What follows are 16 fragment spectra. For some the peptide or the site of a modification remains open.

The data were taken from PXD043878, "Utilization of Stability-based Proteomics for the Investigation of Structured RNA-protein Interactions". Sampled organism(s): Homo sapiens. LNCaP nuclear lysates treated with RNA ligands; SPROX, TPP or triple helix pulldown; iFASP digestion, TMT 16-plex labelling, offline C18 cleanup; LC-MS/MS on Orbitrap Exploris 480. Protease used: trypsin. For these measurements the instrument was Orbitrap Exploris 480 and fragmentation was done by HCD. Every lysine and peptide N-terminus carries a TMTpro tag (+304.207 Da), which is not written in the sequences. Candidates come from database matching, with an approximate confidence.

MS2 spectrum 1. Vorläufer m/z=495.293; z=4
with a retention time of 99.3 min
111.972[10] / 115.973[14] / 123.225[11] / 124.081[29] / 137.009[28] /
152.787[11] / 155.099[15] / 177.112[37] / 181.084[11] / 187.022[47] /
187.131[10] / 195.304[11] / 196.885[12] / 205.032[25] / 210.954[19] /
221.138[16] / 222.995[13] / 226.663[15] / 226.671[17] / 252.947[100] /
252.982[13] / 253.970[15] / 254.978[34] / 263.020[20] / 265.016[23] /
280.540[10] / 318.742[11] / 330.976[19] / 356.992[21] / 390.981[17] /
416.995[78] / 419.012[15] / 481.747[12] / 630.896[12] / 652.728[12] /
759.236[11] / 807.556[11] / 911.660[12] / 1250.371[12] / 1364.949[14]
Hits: no reliable match
Observed mass: 1977.143 Da

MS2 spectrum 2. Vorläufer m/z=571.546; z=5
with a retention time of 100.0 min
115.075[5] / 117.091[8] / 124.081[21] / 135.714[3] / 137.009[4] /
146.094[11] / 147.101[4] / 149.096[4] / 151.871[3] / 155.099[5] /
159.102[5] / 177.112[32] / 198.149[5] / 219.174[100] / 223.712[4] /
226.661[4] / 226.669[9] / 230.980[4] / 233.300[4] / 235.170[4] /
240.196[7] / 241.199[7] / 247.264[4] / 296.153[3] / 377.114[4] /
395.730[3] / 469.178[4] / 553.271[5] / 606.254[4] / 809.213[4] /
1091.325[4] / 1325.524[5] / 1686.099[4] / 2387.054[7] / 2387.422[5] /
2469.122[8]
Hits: unidentified
Observed mass: 2852.694 Da

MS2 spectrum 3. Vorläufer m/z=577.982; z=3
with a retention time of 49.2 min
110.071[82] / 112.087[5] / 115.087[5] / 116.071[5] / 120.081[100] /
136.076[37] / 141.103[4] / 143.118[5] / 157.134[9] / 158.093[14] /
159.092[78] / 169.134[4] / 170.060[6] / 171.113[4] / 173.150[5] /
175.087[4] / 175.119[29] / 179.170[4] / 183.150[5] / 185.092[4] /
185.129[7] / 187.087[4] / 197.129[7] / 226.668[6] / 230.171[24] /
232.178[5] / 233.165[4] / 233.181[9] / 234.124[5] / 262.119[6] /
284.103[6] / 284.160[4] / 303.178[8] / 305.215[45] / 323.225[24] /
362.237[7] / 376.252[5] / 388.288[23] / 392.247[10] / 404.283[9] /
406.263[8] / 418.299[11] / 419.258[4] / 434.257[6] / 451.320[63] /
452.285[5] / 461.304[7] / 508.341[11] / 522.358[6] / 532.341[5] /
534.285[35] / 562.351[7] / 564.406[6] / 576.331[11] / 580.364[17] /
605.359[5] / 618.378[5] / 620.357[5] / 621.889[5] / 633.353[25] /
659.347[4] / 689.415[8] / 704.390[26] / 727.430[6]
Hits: not identified
Observed mass: 1730.924 Da

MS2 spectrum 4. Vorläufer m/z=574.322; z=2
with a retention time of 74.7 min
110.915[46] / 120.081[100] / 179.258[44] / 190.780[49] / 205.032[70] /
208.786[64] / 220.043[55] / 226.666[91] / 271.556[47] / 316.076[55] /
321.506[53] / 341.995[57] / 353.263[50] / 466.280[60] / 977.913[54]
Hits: no reliable match
Observed mass: 1146.629 Da

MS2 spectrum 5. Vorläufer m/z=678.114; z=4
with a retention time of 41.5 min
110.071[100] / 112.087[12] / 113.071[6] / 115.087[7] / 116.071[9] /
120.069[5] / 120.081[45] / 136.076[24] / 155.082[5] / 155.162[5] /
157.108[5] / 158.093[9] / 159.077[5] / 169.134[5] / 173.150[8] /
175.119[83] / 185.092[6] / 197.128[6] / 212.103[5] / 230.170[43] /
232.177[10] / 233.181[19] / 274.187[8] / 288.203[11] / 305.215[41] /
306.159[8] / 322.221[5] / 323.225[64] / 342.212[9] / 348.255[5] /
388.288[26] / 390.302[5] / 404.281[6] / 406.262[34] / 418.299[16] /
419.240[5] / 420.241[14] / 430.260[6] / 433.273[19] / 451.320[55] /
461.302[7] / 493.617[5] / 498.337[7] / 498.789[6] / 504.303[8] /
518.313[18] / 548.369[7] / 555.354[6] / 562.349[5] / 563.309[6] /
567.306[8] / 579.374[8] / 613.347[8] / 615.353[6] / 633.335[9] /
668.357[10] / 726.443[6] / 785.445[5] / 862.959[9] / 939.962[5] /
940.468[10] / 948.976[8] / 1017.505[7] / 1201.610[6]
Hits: unidentified
Observed mass: 2708.427 Da

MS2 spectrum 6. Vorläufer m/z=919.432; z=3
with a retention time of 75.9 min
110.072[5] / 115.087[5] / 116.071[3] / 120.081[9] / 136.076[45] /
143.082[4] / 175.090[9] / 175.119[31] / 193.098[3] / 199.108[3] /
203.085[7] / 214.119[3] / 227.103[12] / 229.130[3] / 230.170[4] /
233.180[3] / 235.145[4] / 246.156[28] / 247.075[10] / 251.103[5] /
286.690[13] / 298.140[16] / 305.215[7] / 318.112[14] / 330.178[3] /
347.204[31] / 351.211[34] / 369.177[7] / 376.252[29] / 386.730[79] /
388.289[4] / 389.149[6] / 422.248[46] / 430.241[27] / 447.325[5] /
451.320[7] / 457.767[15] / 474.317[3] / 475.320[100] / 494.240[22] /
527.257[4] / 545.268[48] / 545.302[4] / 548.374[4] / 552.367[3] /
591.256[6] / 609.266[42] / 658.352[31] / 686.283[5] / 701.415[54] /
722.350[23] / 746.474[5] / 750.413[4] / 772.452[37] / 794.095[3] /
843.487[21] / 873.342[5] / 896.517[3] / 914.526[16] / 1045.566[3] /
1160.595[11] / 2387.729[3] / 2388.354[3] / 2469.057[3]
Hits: no confident match
Observed mass: 2755.274 Da

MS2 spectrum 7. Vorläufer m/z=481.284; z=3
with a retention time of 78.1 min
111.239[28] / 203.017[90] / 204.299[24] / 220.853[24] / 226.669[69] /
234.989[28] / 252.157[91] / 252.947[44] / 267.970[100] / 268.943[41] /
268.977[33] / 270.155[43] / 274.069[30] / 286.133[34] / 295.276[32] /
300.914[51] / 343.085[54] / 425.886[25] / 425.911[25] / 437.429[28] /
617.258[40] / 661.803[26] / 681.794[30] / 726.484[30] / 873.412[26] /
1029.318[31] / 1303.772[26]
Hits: unassigned
Observed mass: 1440.830 Da

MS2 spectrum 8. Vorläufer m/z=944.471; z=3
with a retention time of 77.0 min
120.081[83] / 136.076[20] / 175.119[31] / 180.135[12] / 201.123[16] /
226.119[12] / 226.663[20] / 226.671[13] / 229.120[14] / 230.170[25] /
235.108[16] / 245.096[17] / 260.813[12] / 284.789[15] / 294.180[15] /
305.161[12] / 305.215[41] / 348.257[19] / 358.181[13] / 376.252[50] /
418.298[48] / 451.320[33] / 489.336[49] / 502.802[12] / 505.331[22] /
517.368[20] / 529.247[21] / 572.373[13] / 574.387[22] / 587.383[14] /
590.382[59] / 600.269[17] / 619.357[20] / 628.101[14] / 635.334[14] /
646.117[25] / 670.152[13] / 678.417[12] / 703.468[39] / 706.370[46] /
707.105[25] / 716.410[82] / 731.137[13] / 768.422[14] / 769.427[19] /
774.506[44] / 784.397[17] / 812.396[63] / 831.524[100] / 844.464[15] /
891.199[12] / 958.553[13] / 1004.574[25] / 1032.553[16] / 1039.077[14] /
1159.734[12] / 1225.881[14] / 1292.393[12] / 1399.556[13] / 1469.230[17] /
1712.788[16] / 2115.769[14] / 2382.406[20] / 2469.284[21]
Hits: unidentified
Observed mass: 2830.391 Da

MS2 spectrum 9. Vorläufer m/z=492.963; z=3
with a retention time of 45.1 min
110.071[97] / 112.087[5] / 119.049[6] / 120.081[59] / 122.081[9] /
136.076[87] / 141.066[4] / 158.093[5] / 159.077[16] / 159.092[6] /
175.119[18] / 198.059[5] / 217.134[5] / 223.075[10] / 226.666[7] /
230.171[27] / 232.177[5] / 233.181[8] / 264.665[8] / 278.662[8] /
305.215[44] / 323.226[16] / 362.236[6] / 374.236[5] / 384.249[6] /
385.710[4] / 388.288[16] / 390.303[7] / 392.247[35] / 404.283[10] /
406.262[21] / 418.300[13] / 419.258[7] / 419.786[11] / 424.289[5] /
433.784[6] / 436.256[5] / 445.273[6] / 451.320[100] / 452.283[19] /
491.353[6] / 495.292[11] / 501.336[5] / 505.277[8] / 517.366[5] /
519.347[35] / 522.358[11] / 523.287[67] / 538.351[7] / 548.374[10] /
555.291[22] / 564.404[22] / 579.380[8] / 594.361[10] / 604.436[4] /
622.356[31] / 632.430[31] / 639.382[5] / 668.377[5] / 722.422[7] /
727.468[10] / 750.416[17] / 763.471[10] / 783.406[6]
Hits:
- SMVQYLK, fairly confident
Modifications: only the fixed ones
Molecular formula: C55[13C]14H115N11[15N]4O17S
Monoisotopic mass: 1475.8667 Da
Explained intensity: 41%
Bonds covered: 6 of 6
Observed mass: 1475.867 Da
Ions assigned: imm Y = 136.076, tag ion = 305.215, b1 = 392.247, y1 = 451.320, a2 = 495.292, b2-18 = 505.277, b2 = 523.287, y2 = 564.404, a3 = 594.361, b3 = 622.356, a4 = 722.422, y3 = 727.468, b4 = 750.416

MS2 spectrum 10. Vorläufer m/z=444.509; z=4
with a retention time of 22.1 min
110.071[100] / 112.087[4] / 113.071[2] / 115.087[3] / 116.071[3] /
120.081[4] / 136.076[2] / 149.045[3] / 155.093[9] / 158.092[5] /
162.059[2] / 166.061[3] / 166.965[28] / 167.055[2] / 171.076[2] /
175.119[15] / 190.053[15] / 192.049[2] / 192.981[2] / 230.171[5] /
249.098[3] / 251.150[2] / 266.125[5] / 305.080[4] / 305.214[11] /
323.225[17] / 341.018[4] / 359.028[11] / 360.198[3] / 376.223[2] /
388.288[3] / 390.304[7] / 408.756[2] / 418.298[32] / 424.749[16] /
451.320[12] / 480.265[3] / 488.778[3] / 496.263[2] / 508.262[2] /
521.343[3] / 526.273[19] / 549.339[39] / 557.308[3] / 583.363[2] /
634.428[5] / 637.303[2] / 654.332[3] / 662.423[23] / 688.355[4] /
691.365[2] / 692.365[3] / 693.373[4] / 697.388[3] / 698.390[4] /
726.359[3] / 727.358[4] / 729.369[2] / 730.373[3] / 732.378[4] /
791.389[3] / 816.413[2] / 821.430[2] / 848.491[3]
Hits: none found
Observed mass: 1774.007 Da

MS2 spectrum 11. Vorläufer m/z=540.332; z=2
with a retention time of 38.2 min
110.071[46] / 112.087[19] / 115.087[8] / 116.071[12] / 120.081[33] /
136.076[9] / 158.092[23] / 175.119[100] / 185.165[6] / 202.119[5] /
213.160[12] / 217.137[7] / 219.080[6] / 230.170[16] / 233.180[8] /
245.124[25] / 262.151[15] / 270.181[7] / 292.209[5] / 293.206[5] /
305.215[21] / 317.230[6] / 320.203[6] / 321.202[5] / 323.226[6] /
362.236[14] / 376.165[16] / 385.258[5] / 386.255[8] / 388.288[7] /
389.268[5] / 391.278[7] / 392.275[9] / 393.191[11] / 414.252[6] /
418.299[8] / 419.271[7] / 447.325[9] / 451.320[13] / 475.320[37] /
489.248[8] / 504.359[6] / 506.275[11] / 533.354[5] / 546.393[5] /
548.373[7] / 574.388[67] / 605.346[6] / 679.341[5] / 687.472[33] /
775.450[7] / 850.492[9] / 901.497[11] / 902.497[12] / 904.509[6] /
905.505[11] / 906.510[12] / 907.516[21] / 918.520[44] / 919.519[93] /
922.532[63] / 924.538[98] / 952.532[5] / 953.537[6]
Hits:
- GLVLMSR, fairly confident
Modifications: only the fixed ones
Molecular formula: C41[13C]7H87N11[15N]2O12S
Monoisotopic mass: 1078.6493 Da
Explained intensity: 37%
Bonds covered: 6 of 6
Observed mass: 1078.649 Da
Ions assigned: imm R-17 = 112.087, y1-17 = 158.092, y1 = 175.119, y2-17 = 245.124, y2 = 262.151, tag ion = 305.215, b1 = 362.236, y3-17 = 376.165, y3 = 393.191, a2 = 447.325, b2 = 475.320, y4-17 = 489.248, y4 = 506.275, a3 = 546.393, b3 = 574.388, y5 = 605.346, b4 = 687.472

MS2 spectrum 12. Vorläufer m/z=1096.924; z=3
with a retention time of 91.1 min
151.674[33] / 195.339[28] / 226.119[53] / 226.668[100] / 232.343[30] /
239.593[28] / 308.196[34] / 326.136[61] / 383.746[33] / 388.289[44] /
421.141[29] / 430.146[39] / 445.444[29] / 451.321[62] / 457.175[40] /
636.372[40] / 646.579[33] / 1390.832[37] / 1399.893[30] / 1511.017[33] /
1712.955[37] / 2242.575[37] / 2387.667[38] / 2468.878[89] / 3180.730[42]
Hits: unidentified
Observed mass: 3287.750 Da

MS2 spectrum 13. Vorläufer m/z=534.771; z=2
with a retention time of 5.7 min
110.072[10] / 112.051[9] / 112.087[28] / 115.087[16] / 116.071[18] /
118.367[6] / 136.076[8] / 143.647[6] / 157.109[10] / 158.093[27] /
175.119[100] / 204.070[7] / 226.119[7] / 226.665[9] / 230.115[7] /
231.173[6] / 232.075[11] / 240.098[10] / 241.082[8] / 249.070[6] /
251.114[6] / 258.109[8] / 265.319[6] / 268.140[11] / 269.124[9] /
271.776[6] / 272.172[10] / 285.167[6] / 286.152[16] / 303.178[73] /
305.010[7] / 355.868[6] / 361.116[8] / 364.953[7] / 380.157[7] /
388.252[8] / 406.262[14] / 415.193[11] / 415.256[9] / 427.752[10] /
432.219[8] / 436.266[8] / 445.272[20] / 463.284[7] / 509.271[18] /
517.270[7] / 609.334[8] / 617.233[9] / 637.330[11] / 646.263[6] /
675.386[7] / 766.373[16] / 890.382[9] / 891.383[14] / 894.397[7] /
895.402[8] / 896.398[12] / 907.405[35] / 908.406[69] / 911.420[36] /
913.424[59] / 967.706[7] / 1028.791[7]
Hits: unassigned
Observed mass: 1067.527 Da

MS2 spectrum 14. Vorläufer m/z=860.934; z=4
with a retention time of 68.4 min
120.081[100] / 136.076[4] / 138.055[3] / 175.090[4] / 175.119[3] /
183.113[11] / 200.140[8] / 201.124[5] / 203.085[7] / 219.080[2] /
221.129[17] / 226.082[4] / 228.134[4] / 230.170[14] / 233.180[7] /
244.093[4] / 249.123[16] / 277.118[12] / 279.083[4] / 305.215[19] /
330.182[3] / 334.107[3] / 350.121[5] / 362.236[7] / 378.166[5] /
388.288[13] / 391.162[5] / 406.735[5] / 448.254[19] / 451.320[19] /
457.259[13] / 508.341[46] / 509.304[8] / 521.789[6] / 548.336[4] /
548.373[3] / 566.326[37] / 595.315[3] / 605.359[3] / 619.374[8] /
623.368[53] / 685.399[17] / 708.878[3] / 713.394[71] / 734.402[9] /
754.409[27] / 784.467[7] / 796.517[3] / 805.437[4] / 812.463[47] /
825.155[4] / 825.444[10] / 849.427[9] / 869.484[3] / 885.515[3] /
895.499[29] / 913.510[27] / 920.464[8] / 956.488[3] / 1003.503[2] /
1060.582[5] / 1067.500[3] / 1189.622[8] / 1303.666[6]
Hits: unassigned
Observed mass: 3439.707 Da

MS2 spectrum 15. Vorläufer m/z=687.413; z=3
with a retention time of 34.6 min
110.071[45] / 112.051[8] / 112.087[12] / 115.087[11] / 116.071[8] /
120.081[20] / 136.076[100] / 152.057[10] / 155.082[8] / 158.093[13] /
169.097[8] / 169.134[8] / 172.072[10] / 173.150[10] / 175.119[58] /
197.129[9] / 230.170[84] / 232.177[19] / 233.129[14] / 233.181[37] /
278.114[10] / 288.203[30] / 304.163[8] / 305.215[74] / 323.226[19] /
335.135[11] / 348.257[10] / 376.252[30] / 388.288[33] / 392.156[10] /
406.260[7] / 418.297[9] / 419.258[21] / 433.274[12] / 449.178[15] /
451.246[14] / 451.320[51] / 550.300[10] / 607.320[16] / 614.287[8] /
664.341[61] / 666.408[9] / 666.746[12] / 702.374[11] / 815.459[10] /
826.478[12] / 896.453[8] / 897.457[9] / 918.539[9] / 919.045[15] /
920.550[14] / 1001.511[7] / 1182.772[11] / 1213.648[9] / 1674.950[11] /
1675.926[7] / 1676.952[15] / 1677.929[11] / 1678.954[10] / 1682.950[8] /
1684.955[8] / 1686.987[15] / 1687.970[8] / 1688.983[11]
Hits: no confident match
Observed mass: 2059.217 Da

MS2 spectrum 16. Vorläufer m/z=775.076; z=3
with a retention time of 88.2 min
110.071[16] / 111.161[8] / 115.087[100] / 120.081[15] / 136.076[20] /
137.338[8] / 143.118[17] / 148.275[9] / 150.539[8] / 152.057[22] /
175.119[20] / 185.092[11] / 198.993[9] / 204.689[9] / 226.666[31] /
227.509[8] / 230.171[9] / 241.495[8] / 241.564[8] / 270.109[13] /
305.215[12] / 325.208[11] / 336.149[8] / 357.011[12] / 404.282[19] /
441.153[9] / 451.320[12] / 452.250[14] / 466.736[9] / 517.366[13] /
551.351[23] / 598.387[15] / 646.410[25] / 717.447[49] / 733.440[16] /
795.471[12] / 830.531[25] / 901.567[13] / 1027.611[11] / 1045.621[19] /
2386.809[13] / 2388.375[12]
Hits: unidentified
Observed mass: 2322.206 Da